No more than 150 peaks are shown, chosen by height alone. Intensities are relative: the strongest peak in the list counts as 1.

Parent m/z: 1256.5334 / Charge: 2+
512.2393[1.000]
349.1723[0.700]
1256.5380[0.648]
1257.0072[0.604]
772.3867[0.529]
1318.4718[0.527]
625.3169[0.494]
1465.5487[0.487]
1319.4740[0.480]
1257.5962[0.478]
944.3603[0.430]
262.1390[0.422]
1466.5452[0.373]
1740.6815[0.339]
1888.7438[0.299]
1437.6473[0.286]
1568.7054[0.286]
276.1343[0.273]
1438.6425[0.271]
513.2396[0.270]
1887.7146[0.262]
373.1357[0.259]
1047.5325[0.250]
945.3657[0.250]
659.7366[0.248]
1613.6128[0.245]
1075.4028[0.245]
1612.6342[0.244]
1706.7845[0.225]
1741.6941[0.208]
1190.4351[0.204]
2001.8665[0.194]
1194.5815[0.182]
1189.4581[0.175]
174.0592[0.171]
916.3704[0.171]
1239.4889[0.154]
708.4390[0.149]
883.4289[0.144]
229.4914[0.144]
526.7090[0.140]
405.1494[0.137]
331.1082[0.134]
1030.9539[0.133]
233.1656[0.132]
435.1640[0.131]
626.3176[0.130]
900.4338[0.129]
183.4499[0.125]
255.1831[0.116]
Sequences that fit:
1. [Acetyl]-MEDQFNHMNEFFQFLYSDK [confident]
Mass error: +0.4 ppm
Cleavages seen: 12 of 18
Order not shown by the fragments: E2-H7, D18-K19
Ion assignments: 262.1390 is y2, 349.1723 is y3, 512.2393 is y4, 625.3169 is y5, 772.3867 is y6, 900.4338 is y7, 1047.5325 is y8, 1194.5815 is y9, 1437.6473 is y11, 1568.7054 is y12, 174.0592 is b1, 944.3603 is b7, 1075.4028 is b8, 1189.4581 is b9, 1318.4718 is b10, 659.7366 is b10^2, 1465.5487 is b11, 1612.6342 is b12, 1740.6815 is b13, 1887.7146 is b14, 883.4289 is y7-NH3, 1256.5380 is parent^2, 276.1343 is int. QF, 373.1357 is int. EDQ, 513.2396 is y4 13C, 626.3176 is y5 13C, 945.3657 is b7 13C, 1319.4740 is b10 13C, 1438.6425 is y11 13C, 1466.5452 is b11 13C, 1741.6941 is b13 13C

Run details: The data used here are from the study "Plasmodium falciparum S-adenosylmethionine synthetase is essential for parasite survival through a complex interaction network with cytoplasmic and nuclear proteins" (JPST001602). The study characterises S-adenosylmethionine synthetase (PfSAMS) of Plasmodium falciparum with a conditional knockdown and proximity-dependent biotin identification (BioID). Parasite lines expressing PfSAMS fused to GFP-BirA were biotin-labelled, and biotinylated proteins from schizonts or gametocytes were enriched on streptavidin and compared with controls to define the PfSAMS interaction network. Sample conditions: organism: Plasmodium falciparum; strain: NF54; extract: streptavidin pull-down of biotinylated proteins; method: nanoLC-MS/MS Orbitrap Exploris 480 DDA positive mode. Cleavage enzyme: trypsin. The experiment used HCD for fragmentation.